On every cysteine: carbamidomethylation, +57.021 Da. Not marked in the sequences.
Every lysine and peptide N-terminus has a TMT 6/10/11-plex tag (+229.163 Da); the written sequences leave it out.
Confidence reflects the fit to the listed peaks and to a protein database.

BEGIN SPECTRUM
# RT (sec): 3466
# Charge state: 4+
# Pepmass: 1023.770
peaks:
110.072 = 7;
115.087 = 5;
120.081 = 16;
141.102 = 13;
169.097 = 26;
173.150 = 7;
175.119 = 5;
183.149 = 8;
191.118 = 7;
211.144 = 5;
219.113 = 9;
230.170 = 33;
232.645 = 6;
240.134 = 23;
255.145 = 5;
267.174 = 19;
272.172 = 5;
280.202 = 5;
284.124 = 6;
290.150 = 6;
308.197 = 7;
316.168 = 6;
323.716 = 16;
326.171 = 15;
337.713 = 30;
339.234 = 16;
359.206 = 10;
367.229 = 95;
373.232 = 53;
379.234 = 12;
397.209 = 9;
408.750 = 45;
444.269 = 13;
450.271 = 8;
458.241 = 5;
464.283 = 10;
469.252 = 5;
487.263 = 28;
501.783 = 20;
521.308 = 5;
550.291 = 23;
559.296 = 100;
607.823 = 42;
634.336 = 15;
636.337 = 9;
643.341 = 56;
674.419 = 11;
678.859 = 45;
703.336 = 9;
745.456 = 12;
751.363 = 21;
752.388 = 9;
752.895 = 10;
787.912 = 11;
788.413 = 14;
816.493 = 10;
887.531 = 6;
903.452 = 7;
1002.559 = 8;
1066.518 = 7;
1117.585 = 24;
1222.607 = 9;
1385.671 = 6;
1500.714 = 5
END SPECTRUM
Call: HPPLAAADDPAAFAMLAPLDALGHNYGVYTVTDQSPR - almost certain
PTMs: only the fixed ones; Elemental formula: C181[13C]4H280N47[15N]O55S; Matched intensity: 92%; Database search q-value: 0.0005; From protein: Cartilage intermediate layer protein 2 (Cilp2, D3Z7H8); Stretches of unproven order: P3-L4, M15-N25, G27-V28, T30-V31, T32-D33
Peak assignments: 110.072 = H immonium; 120.081 = F immonium; 141.102 = internal PA-CO; 169.097 = internal PA; 175.119 = y1; 183.149 = internal PL-CO; 191.118 = internal AF-CO; 211.144 = internal PL; 219.113 = internal AF; 230.170 = intact tag; 232.645 = b2 2+; 240.134 = internal PAA; 255.145 = y2-NH3; 272.172 = y2; 284.124 = internal DPA; 290.150 = internal AAF; 308.197 = internal PPL; 316.168 = internal AML; 326.171 = internal PLD; 337.713 = b4 2+; 339.234 = a1; 359.206 = y3; 367.229 = b1; 373.232 = b5 2+; 379.234 = internal PPLA; 397.209 = internal APLD; 408.750 = b6 2+; 444.269 = b7 2+; 450.271 = internal PPLAA; 458.241 = internal PAAFA; 464.283 = b2; 469.252 = y4-H2O; 487.263 = y4; 501.783 = b8 2+; 521.308 = internal PPLAAA; 550.291 = b9-H2O 2+; 559.296 = b9 2+; 607.823 = b10 2+; 634.336 = b11-H2O 2+; 643.341 = b11 2+; 674.419 = b4; 678.859 = b12 2+; 703.336 = y6; 745.456 = b5; 752.388 = b13 2+; 752.895 = b13 2+ isotope; 787.912 = b14 2+; 788.413 = b14 2+ isotope; 816.493 = b6; 887.531 = b7; 903.452 = y8; 1002.559 = b8; 1066.518 = y9; 1117.585 = b9; 1222.607 = y11; 1385.671 = y12

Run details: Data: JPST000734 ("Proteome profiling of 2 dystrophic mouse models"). In terms of species, the sample is from Mus musculus. Recorded for this sample: strain: C57BL/6 background; material: tibialis anterior muscle; health: mixed: healthy and Duchenne muscular dystrophy models; multiplexed genotypes: wild type, mdx, mdx52 (3 mice each); fraction: IEF fraction 45. The protease here was trypsin. Spectra were acquired by HCD fragmentation; the instrument was Q Exactive.